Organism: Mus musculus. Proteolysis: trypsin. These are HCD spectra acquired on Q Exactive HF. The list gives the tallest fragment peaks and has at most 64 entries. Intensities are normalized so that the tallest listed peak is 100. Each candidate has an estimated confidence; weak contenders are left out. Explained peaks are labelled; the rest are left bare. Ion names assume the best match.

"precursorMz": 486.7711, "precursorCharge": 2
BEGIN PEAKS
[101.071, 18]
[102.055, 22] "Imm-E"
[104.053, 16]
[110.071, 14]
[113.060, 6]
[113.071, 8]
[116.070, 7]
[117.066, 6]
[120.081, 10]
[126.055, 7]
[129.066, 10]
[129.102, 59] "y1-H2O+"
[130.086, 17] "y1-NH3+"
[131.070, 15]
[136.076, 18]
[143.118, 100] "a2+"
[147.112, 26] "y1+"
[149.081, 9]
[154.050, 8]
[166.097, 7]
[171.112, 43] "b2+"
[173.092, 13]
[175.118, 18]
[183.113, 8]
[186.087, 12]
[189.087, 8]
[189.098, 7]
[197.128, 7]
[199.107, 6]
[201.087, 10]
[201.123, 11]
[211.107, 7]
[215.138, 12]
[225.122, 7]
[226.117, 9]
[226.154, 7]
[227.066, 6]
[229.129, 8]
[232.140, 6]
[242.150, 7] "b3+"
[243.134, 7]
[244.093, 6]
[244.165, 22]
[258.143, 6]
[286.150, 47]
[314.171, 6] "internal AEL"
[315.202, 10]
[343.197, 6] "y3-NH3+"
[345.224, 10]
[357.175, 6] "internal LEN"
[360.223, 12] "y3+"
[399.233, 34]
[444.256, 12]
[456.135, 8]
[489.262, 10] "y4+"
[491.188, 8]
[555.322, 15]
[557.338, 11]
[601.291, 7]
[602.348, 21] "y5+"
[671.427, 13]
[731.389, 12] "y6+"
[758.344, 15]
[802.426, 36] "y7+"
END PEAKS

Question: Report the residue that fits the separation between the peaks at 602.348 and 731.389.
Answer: The separation is 129.041, consistent with glutamate (E) at residue mass 129.043.

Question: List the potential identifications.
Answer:
1) AVAELENVK 0.99

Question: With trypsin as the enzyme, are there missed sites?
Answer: Zero.

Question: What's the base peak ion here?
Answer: The peak at m/z 143.118 is assigned to a2+, which represents the first 2 residues (AV), charge 1+, minus CO.

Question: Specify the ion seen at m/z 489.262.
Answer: m/z 489.262 is due to y4+, that is, the last 4 residues (ENVK), charge 1+.